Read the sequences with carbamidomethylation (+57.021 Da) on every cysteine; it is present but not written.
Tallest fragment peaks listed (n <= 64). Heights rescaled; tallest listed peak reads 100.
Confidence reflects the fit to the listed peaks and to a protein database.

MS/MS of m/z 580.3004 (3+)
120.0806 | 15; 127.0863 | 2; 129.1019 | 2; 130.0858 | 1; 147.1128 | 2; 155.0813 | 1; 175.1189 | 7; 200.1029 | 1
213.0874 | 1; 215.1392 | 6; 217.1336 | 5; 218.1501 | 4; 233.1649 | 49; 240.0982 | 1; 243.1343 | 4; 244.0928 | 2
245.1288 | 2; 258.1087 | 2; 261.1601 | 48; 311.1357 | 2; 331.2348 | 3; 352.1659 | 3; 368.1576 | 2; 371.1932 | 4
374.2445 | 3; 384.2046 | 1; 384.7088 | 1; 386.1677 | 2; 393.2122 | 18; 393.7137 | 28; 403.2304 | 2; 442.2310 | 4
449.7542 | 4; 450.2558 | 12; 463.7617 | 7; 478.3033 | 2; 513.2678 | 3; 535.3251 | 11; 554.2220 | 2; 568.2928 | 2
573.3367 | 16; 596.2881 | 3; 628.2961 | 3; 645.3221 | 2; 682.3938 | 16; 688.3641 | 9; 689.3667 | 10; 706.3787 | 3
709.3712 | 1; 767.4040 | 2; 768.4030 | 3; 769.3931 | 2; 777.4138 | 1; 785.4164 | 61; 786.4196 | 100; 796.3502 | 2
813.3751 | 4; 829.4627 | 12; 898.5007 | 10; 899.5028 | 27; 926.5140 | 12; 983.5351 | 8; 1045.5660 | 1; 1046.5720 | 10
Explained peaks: {"y1": 147.1128, "y2": 218.1501, "y3": 331.2348, "y4": 478.3033, "y5": 535.3251, "y6": 682.3938, "y7": 829.4627, "y8": 926.5140, "y8 2+": 463.7617, "y9": 983.5351, "b2": 243.1343, "b3": 371.1932, "b4": 442.2310, "b5": 513.2678, "b6": 628.2961, "b8": 813.3751, "y1-H2O": 129.1019, "y1-NH3": 130.0858, "b8-NH3": 796.3502, "a2": 215.1392, "int(AAD)": 258.1087, "int(FFG)": 352.1659, "int(QAAD)": 386.1677, "int(PFFGF)": 596.2881, "int(PFFGFI)": 709.3712, "F immonium": 120.0806}
First choice: LEQAADQGPFFGFIAK 0.99
Modifications: none; Chemical formula: C82H119N19O23; Share of listed intensity explained: 23%; Bonds covered: 14 of 15; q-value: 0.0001; Source protein: Light-harvesting complex-like protein ohp2 (KIW84_065149, A0A9D5A721); Taxon: Pisum sativum; Precursor neutral mass: 1737.879 Da
Another precursor seems to contribute: IFLPDGLLDR, 2+, precursor 579.83. Ions: y1 175.1189, b2 261.1601, b3 374.2445, y3 403.2304, y5 573.3367, y6 688.3641, y7 785.4164, y8 898.5007, y9 1045.5660

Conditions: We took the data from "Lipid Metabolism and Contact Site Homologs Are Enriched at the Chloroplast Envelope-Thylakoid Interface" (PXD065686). organism=Lathyrus oleraceus. Recorded for this sample: material: chloroplast membrane fraction; extract: sucrose gradient membrane fraction, in-gel tryptic digest. The peptides result from digestion with trypsin. Spectra from Orbitrap Eclipse.